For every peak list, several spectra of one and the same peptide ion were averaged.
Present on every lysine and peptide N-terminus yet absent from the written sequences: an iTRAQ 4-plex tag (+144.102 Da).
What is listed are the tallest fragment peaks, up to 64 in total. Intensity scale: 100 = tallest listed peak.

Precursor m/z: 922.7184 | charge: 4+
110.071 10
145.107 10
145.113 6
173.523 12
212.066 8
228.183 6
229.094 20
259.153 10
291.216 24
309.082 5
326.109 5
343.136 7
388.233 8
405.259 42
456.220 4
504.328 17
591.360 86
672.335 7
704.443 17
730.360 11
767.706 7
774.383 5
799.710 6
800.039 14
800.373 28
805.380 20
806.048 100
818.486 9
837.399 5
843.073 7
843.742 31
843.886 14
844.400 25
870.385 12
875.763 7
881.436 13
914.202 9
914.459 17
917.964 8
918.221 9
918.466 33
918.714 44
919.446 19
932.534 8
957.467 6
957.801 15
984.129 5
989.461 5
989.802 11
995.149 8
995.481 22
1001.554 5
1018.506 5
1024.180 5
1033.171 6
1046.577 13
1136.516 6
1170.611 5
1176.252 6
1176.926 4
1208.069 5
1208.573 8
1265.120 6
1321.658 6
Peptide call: NTSHGNDKSNNNDKNNNDIINNNISVNK
Probability correct: 99%
Chemical formula: C138[13C]12H247N49[15N]4O55; Theoretical neutral mass: 3686.8444 Da; Share of listed intensity explained: 73%
Matched peaks:
806.048: b18³⁺
591.360: y4
918.714: prec-NH3⁴⁺ 13C
405.259: y2
918.466: prec-NH3⁴⁺
843.742: b19³⁺
844.400: b13²⁺ 13C
291.216: y1
995.481: b23³⁺
229.094: int(NN)
919.446: b21³⁺
704.443: y5
504.328: y3
957.801: b22³⁺ 13C
843.886: b13²⁺
881.436: b20³⁺
1046.577: y8
870.385: b7
110.071: imm. H
259.153: b1
918.221: prec-H2O⁴⁺
818.486: y6
1208.573: b18²⁺
388.233: y2-NH3
932.534: y7
343.136: int(NNN)
672.335: b10²⁺
767.706: b17³⁺
145.113: cleaved tag
1033.171: b24³⁺
957.467: b22³⁺
1321.658: b20²⁺
1265.120: b19²⁺
1001.554: y15²⁺
456.220: int(INNN)

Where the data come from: The sample was sourced from Plasmodium falciparum. Fragmentation method: HCD.